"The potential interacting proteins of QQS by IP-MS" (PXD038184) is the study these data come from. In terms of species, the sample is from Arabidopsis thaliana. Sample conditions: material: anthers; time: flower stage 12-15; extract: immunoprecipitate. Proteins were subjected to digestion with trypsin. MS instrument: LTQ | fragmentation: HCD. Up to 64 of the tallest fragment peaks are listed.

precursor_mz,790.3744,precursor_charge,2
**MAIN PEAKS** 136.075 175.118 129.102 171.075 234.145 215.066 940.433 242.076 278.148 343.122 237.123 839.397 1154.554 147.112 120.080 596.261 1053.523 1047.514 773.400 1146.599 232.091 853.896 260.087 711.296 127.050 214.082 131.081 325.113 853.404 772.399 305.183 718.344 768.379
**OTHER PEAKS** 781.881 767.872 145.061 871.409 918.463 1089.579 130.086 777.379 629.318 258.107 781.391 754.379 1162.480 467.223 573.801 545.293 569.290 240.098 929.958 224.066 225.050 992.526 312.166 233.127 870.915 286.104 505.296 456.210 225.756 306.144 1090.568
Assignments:
- 136.075: Y immonium
- 129.102: y1-H2O
- 234.145: y2
- 147.112: y1
- 120.080: F immonium
- 1047.514: y9
- 305.183: y3
- 718.344: y12++
- 145.061: b1
- 918.463: y8
- 130.086: y1-NH3
- 1162.480: b9
Proposed peptide: [Carbamidomethyl]-SPYQEHTDFLASK - very likely, 90%
PTMs: carbamidomethylation on the N-terminus; Chemical formula: C70H102N18O24; Matched intensity: 25%; Order not fixed by the main ion series: P2-Q4, H6-F9